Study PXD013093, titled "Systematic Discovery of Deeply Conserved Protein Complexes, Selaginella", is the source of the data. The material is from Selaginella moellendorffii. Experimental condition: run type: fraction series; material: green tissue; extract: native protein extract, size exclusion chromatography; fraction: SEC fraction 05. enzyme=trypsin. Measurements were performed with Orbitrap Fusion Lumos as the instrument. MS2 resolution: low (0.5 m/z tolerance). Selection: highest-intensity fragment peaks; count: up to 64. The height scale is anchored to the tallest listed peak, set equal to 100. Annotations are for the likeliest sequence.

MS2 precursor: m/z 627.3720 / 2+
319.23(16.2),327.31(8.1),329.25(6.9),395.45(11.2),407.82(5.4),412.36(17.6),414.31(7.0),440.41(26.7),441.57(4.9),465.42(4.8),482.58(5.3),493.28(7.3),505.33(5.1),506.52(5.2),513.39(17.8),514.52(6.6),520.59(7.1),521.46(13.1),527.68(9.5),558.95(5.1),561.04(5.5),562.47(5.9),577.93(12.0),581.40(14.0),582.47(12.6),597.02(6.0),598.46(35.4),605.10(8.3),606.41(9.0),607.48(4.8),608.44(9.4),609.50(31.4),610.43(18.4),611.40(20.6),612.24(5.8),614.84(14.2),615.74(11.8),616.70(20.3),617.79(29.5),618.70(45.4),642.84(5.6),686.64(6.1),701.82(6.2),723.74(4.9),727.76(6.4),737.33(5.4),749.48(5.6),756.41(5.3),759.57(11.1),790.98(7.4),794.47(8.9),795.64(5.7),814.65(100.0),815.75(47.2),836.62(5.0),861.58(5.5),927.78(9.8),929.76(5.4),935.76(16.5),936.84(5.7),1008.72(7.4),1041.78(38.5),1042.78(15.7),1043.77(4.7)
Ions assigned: 319.23 y_3, 814.65 y_7, 927.78 y_8, 1041.78 y_10, 521.46 y_10^2, 577.93 y_11^2, 327.31 b_4, 440.41 b_5, 836.62 b_8, 935.76 b_9, 608.44 b_6-18, 412.36 a_5, 618.70 parent-18^2, 441.57 b_5 13C, 815.75 y_7 13C, 936.84 b_9 13C, 1042.78 y_10 13C
Best candidate: VLGGLWPLVSGR - confident, 99%
Modified residues: none; Molecular formula: C59H96N16O14; Calculated mass: 1252.7292 Da; Error: +0.2 ppm; Matched intensity: 46%; Bond coverage: 6 of 11; Precursor neutral mass: 1252.729 Da; Order taken from the database: W6-L8, S10-R12